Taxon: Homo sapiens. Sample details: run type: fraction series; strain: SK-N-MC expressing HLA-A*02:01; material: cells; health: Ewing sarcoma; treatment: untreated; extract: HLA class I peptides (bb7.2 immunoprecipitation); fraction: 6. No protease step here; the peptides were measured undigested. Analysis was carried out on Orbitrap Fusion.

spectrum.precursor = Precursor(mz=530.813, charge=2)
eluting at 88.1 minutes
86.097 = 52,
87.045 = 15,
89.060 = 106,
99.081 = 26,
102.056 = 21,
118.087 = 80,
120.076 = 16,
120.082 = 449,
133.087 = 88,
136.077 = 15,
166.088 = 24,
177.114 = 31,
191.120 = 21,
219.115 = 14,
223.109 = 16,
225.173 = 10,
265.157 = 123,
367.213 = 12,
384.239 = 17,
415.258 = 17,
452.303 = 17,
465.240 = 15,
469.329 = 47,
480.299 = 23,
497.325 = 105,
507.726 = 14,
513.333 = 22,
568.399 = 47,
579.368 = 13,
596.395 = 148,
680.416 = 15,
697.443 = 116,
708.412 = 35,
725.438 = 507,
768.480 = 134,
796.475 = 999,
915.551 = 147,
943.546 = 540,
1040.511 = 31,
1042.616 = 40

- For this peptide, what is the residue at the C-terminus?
  Valine (V)

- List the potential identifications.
  RLNLVEAFV (prob. 99%)

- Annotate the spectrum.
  [(86.097, "imm. L/I"), (102.056, "imm. E"), (118.087, "y1"), (120.082, "imm. F"), (191.120, "int. AF-CO"), (219.115, "int. AF"), (265.157, "y2"), (367.213, "b3-NH3"), (384.239, "b3"), (465.240, "y4"), (469.329, "a4"), (480.299, "b4-NH3"), (497.325, "b4"), (568.399, "a5"), (579.368, "b5-NH3"), (596.395, "b5"), (697.443, "a6"), (708.412, "b6-NH3"), (725.438, "b6"), (768.480, "a7"), (796.475, "b7"), (915.551, "a8"), (943.546, "b8")]

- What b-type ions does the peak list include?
  b3, b4, b5, b6, b7 and b8.

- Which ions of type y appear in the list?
  y1, y2 and y4.